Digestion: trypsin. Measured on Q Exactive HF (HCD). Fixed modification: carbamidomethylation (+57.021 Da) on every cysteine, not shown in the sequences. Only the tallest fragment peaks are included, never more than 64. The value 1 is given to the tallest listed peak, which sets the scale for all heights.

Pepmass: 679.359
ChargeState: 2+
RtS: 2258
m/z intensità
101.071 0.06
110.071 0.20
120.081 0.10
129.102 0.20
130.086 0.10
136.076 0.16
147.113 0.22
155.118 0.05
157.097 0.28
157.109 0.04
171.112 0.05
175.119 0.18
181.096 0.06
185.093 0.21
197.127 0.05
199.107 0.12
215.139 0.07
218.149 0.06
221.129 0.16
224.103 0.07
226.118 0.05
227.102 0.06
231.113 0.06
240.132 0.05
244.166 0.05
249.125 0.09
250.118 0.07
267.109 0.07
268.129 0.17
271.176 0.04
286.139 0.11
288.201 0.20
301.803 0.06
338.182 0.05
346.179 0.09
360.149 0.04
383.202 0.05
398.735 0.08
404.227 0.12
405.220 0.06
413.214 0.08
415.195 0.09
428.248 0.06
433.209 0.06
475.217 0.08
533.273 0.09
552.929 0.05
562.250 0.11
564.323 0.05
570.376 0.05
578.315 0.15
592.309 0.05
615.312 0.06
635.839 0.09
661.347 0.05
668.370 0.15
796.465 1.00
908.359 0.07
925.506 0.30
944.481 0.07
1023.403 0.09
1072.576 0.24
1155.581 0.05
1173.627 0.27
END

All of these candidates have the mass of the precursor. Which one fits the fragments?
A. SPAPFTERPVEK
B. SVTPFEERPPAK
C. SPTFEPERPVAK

Option C.

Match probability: 99%
Ion assignments: 796.465 = y7, 925.506 = y8, 157.097 = a2, 1173.627 = y10, 1072.576 = y9, 147.113 = y1, 185.093 = b2, 129.102 = y1-H2O, 268.129 = b3-H2O, 221.129 = internal-TF-CO, 578.315 = y10-H2O++, 199.107 = internal-PT, 562.250 = b5, 286.139 = b3, 130.086 = y1-NH3, 120.081 = immonium F, 415.195 = b4-H2O, 249.125 = internal-TF, 635.839 = y11++, 475.217 = internal-PTFE, 398.735 = y7++, 227.102 = internal-EP, 181.096 = internal-PT-H2O, 433.209 = b4, 218.149 = y2, 231.113 = internal-TF-H2O, 197.127 = internal-PV, 171.112 = internal-VA, 570.376 = y5, 383.202 = internal-PER